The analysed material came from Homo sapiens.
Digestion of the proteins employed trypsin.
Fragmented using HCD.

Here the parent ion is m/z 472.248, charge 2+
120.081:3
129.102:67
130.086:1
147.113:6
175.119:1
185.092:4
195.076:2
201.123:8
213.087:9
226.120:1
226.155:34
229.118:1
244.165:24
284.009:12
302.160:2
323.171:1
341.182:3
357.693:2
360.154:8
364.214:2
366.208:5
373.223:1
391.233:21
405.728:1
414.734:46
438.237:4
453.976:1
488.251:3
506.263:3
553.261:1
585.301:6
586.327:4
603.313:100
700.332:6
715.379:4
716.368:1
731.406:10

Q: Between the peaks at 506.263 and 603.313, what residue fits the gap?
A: The gap equals 97.050 and corresponds to proline (P), which has a residue mass of 97.053.

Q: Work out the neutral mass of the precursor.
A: First m/z − 1.00728, then × 2: 942.481 Da.

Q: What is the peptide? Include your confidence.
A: DPKPDFPK (99%)

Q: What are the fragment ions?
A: immonium F at 120.081, y1-18 at 129.102, y1-17 at 130.086, y1 at 147.113, a2 at 185.092, b2-18 at 195.076, b2 at 213.087, y2-18 at 226.155, y2 at 244.165, y5^2+ at 302.160, b3-18 at 323.171, b3 at 341.182, y6-17^2+ at 357.693, internal-PDF at 360.154, y6^2+ at 366.208, y3-18 at 373.223, y3 at 391.233, y7-18^2+ at 405.728, y7^2+ at 414.734, b4 at 438.237, y4-18 at 488.251, y4 at 506.263, b5 at 553.261, y5-18 at 585.301, y5 at 603.313, b6 at 700.332, y6 at 731.406